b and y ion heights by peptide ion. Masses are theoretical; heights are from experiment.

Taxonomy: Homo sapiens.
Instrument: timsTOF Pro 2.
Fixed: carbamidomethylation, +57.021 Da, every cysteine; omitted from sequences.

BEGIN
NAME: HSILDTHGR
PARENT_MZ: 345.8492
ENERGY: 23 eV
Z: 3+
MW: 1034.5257
# mass | relative abundance | annotation
225.098 | 47.3 | b2
232.140 | 51.2 | y2
235.627 | 88.4 | y4++
338.182 | 58.9 | b3
349.683 | 69.8 | y6++
369.199 | 75.2 | y3
406.225 | 86.0 | y7++
451.266 | 100.0 | b4
470.247 | 63.6 | y4
566.293 | 23.3 | b5
585.274 | 85.3 | y5
667.341 | 53.5 | b6
698.358 | 58.2 | y6
811.442 | 28.7 | y7
END

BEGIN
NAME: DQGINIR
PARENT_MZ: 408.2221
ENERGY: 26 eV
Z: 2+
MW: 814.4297
# mass | relative abundance | annotation
244.093 | 21.1 | b2
288.203 | 11.9 | y2
301.114 | 10.6 | b3
402.246 | 26.7 | y3
515.330 | 19.1 | y4
572.352 | 100.0 | y5
700.410 | 13.3 | y6
END

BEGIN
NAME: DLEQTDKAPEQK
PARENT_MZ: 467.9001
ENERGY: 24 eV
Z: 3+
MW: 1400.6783
# mass | relative abundance | annotation
458.740 | 63.6 | y8++
501.267 | 46.1 | y4
522.770 | 37.8 | y9++
572.304 | 7.7 | y5
587.291 | 100.0 | y10++
700.399 | 42.0 | y6
815.426 | 57.3 | y7
END